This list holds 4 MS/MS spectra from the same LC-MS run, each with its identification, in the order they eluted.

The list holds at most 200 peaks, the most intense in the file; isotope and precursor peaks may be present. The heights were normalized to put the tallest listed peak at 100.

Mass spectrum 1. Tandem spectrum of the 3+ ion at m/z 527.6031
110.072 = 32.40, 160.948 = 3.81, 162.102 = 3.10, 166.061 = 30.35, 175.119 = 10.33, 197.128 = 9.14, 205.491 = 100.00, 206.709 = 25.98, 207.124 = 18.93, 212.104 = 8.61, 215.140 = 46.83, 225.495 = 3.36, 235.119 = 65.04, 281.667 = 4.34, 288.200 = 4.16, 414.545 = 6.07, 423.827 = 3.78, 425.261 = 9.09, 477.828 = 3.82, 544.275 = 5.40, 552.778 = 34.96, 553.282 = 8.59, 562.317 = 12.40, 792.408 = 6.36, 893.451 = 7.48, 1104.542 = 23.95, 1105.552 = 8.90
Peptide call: EIPHPNTTEHHIR
Match confidence: almost certain, 99%
Chemical formula: C68H105N23O21; Precursor mass error: +1.2 ppm; Protein's organism: Pyrococcus furiosus
Peak labels:
  175.119 y1
  288.200 y2
  425.261 y3
  562.317 y4
  281.667 y4++
  792.408 y6
  893.451 y7
  1104.542 y9
  552.778 y9++
  544.275 y9-NH3++
  215.140 a2
  207.124 int. PH-CO
  212.104 int. PN
  235.119 int. PH
  110.072 imm(H)
  553.282 y9++ isotope
  1105.552 y9 isotope

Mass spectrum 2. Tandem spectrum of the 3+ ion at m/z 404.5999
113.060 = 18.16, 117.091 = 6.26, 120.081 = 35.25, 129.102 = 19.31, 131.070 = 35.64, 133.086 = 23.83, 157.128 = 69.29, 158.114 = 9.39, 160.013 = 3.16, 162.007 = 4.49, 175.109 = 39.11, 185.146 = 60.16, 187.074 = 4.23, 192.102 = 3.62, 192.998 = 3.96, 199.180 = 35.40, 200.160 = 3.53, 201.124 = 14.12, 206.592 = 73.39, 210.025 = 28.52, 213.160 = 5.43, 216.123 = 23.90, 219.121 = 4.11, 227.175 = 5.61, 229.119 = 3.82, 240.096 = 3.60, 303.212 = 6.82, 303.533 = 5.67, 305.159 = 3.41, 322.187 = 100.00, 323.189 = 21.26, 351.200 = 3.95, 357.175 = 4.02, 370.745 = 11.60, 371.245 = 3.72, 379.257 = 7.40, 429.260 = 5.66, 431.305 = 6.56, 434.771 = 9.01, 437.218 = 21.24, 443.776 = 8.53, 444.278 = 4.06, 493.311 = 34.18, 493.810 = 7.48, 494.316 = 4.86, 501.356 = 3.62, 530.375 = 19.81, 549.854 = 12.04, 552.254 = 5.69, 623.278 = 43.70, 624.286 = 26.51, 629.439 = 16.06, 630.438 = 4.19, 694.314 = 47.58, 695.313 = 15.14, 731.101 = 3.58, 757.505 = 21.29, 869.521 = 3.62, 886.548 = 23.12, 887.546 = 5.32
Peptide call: ILVEQVVKRK
Match confidence: almost certain, 99%
Chemical formula: C55H102N16O14; Precursor mass error: +1.4 ppm; Protein's organism: Pyrococcus furiosus
Peak labels:
  303.212 y2
  431.305 y3
  530.375 y4
  629.439 y5
  757.505 y6
  379.257 y6++
  886.548 y7
  443.776 y7++
  493.311 y8++
  549.854 y9++
  227.175 b2
  129.102 y1-H2O
  370.745 y6-NH3++
  869.521 y7-NH3
  434.771 y7-H2O++
  199.180 a2
  357.175 int. VEQ
  371.245 y6-NH3++ isotope
  444.278 y7++ isotope
  493.810 y8++ isotope
  494.316 y8++ 2nd isotope
  630.438 y5 isotope
  887.546 y7 isotope

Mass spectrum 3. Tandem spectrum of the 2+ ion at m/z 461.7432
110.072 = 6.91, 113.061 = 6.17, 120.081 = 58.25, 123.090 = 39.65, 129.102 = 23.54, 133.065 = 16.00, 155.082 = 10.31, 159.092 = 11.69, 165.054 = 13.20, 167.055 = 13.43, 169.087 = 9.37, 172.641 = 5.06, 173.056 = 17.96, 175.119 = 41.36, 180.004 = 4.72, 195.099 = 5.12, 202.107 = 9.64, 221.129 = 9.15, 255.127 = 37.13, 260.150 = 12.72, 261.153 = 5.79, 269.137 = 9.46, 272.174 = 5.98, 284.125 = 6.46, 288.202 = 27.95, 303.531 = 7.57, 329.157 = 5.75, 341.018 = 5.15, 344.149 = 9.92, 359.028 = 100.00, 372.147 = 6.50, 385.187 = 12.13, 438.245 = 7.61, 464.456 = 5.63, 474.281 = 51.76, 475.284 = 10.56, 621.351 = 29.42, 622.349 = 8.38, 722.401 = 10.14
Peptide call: EATFWLR
Match confidence: almost certain, 99%
Chemical formula: C44H63N11O11; Precursor mass error: +1.1 ppm
Peak labels:
  175.119 y1
  288.202 y2
  474.281 y3
  621.351 y4
  722.401 y5
  284.125 b3-H2O
  120.081 imm(F)
  159.092 imm(W)
  475.284 y3 isotope

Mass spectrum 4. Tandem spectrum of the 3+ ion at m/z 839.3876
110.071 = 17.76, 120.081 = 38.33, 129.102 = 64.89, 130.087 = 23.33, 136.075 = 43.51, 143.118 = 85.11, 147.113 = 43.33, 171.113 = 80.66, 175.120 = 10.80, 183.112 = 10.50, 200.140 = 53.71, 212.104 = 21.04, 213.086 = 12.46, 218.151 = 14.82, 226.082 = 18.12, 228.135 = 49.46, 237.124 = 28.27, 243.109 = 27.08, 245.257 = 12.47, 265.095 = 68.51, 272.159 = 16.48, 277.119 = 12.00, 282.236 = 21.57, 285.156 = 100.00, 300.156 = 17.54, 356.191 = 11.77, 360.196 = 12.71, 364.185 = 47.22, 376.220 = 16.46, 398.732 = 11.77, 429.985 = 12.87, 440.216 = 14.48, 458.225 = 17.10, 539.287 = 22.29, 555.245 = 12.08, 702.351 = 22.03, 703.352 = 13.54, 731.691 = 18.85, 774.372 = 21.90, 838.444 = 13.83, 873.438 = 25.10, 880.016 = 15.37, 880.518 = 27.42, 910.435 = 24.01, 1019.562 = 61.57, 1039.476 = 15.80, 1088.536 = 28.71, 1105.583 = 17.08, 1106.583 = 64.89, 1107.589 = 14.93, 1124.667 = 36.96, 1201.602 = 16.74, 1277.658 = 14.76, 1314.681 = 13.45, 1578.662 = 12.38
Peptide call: AVNLNQFENDANFEAHYYGTAK
Match confidence: highly likely, 90%
Chemical formula: C112H158N30O37; Precursor mass error: +0.2 ppm; Protein's organism: Pyrococcus furiosus
Peak labels:
  147.113 y1
  218.151 y2
  376.220 y4
  539.287 y5
  702.351 y6
  910.435 y8
  1039.476 y9
  171.113 b2
  285.156 b3
  129.102 y1-H2O
  130.087 y1-NH3
  200.140 y2-H2O
  143.118 a2
  356.191 int. LNQ
  110.071 imm(H)
  120.081 imm(F)
  136.075 imm(Y)
  703.352 y6 isotope
Likely also present: TYVLLSQVAENEGVR, charge 2, m/z 839.44; its peaks: y1 175.120, b3 364.185, y7 774.372, y8 873.438, y10 1088.536

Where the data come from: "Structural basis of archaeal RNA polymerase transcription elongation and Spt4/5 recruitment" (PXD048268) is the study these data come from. Source species: Pyrococcus furiosus. Recorded for this sample: material: His-tag affinity eluate from cell lysate; genotype: His-tagged rpoD (RNA polymerase subunit D); treatment: pulldown bait: His-tagged RNA polymerase; time: 12 hours growth; medium: half-strength SME with yeast extract, peptone, pyruvate; setting: 95 °C, anaerobic. Digestion was done with trypsin. Measured on Q Exactive HF.